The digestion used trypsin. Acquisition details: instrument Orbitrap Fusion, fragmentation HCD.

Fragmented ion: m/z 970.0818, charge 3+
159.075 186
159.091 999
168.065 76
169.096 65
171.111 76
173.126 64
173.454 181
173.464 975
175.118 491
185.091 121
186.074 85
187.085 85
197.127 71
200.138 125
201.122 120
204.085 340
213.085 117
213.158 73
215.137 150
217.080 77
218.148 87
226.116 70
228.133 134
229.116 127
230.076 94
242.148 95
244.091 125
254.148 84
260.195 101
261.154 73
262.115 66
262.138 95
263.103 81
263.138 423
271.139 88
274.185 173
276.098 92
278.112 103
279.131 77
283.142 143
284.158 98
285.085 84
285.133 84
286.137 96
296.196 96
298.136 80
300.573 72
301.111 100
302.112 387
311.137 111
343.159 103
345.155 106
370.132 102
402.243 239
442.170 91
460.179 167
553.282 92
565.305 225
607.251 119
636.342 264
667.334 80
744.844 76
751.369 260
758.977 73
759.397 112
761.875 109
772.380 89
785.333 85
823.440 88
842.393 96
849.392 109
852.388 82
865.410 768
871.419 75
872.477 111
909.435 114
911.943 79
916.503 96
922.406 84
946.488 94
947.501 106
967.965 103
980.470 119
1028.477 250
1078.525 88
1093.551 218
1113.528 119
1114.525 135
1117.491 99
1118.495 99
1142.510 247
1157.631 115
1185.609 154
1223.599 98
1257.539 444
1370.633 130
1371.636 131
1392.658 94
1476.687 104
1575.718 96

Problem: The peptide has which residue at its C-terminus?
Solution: Arginine (R).

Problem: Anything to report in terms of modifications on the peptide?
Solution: Yes, specifically carbamidomethylation on C10.

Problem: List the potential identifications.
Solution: SAWDFNDNKC(cam)NGEIDNYNDAYQVR 0.99

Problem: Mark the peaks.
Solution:
m/z 175.118: y1
m/z 274.185: y2
m/z 402.243: y3
m/z 565.305: y4
m/z 636.342: y5
m/z 751.369: y6
m/z 865.410: y7
m/z 1028.477: y8
m/z 1142.510: y9
m/z 1257.539: y10
m/z 1370.633: y11
m/z 159.075: b2
m/z 345.155: b3
m/z 460.179: b4
m/z 607.251: b5
m/z 442.170: b4-H2O
m/z 301.111: internal-NGE
m/z 343.159: internal-IDN
m/z 159.091: immonium W
m/z 1371.636: y11 M+1

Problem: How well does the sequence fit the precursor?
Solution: Since the calculated m/z is 970.0791, the error works out to +2.8 ppm.